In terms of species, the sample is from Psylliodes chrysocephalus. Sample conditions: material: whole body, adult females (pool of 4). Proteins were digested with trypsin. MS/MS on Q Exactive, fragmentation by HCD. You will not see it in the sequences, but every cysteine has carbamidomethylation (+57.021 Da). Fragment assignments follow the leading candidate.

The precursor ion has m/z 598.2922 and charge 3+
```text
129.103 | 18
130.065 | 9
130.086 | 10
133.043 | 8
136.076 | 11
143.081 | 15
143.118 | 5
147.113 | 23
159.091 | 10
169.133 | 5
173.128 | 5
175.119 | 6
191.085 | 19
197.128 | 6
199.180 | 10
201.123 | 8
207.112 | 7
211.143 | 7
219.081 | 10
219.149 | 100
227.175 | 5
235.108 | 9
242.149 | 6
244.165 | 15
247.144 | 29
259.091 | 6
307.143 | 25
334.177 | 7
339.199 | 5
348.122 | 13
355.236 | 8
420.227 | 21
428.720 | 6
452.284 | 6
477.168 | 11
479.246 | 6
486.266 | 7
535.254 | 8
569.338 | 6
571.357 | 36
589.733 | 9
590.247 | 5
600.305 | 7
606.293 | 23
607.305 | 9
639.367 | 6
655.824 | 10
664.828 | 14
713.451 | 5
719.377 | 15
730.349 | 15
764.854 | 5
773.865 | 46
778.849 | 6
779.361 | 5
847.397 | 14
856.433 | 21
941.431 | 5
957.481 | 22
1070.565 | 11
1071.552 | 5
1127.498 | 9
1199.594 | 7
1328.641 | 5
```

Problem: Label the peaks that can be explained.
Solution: y1 +K 147.113, y2 +C 307.143, y3 +L 420.227, y4 +D 535.254, y5 +A 606.293, y6 +I 719.377, y7 +H 856.433, y7++ 428.720, y8 +T 957.481, y8++ 479.246, y9 +L 1070.565, y10++ +E 600.305, y11 +E 1328.641, y11++ 664.828, y12++ +M 730.349, y13++ +S 773.865, y14++ +F 847.397, b2 +VF 247.144, b3 +S 334.177, y1-H2O 129.103, y1-NH3 130.086, y11-H2O++ 655.824, y13-H2O++ 764.854, a2 219.149, int SM-CO 191.085, int FS-CO 207.112, int SM 219.081, int FS 235.108, int EE 259.091, int SME 348.122, int SMEE 477.168, Imm-C(cam) 133.043

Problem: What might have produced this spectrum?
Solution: {"VFSMEELTHIADLCK": "confident"}

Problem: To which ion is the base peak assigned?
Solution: m/z 219.149 is identified as a2, representing the first 2 residues (VF), charge 1+, minus CO.

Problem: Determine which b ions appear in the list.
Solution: b2 and b3.

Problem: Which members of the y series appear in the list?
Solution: y1, y2, y3, y4, y5, y6, y7, y8, y9, y10, y11, y12, y13 and y14.